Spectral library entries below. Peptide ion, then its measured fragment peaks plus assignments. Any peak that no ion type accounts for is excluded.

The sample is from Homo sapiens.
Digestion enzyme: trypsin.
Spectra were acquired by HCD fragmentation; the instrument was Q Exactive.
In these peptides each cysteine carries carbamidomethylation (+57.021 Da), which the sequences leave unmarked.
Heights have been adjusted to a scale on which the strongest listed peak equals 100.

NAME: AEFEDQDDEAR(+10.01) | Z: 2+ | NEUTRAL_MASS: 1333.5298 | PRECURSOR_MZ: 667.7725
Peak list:
101.071 → 3.0 (imm. Q)
102.055 → 25.1 (imm. E)
120.081 → 100.0 (imm. F)
173.092 → 49.5 (a2)
185.126 → 15.7 (y1)
201.086 → 50.2 (b2)
227.065 → 3.2 (ED-H2O internal)
244.092 → 3.4 (DQ internal)
245.076 → 2.1 (ED internal)
249.122 → 31.7 (EF-CO internal)
256.164 → 21.2 (y2)
259.107 → 4.0 (EF-H2O internal)
277.117 → 20.5 (EF internal)
348.152 → 6.2 (b3)
367.194 → 3.1 (y3-H2O)
385.205 → 18.5 (y3)
392.143 → 7.5 (FED internal)
500.232 → 17.8 (y4)
615.258 → 18.5 (y5)
725.312 → 4.7 (y6-H2O)
726.286 → 8.8 (y6-NH3)
743.315 → 24.9 (y6)
840.328 → 2.9 (y7-H2O)
841.315 → 3.4 (y7-NH3)
858.342 → 48.9 (y7)
969.373 → 9.1 (y8-H2O)
970.362 → 3.8 (y8-NH3)
987.383 → 28.4 (y8)
1134.450 → 21.9 (y9)
$$$$
Estimated confidence: 99%

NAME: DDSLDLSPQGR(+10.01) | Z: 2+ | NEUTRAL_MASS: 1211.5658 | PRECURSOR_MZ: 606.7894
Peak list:
101.071 → 16.5 (imm. Q)
173.128 → 32.6 (SL-CO internal)
183.112 → 5.0 (SL-H2O internal)
185.092 → 6.4 (SP internal)
185.127 → 25.6 (y1)
201.123 → 39.1 (SL internal)
203.065 → 29.4 (a2)
226.118 → 25.5 (PQ internal)
229.117 → 21.7 (LD internal)
231.060 → 62.4 (b2)
242.148 → 15.6 (y2)
290.098 → 5.6 (a3)
298.138 → 7.2 (DSL-H2O internal)
300.081 → 54.0 (b3-H2O)
316.149 → 25.0 (DSL internal)
318.092 → 42.9 (b3)
413.165 → 14.0 (b4-H2O)
467.258 → 72.4 (y4)
554.289 → 88.8 (y5)
667.372 → 73.9 (y6)
782.399 → 100.0 (y7)
895.478 → 18.9 (y8)
$$$$
Estimated confidence: 99%

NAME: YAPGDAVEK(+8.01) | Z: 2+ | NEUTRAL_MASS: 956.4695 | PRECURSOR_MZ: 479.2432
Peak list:
102.055 → 5.2 (imm. E)
127.086 → 1.9 (PG-CO internal)
136.076 → 100.0 (imm. Y)
137.116 → 14.4 (y1-H2O)
155.082 → 4.7 (PG internal)
155.127 → 14.9 (y1)
207.113 → 65.4 (a2)
235.107 → 10.8 (b2)
244.093 → 4.9 (GDA internal)
266.159 → 8.6 (y2-H2O)
270.108 → 24.7 (PGD internal)
284.168 → 11.0 (y2)
286.140 → 1.8 (DAV internal)
341.145 → 34.9 (APGD internal)
343.161 → 1.5 (GDAV internal)
353.184 → 1.2 (y7-H2O²⁺)
362.191 → 54.3 (y7²⁺)
383.239 → 7.4 (y3)
440.213 → 15.4 (PGDAV internal)
454.275 → 10.6 (y4)
569.302 → 5.9 (y5)
626.323 → 35.8 (y6)
723.375 → 32.3 (y7)
794.412 → 1.7 (y8)
$$$$
Estimated confidence: 99%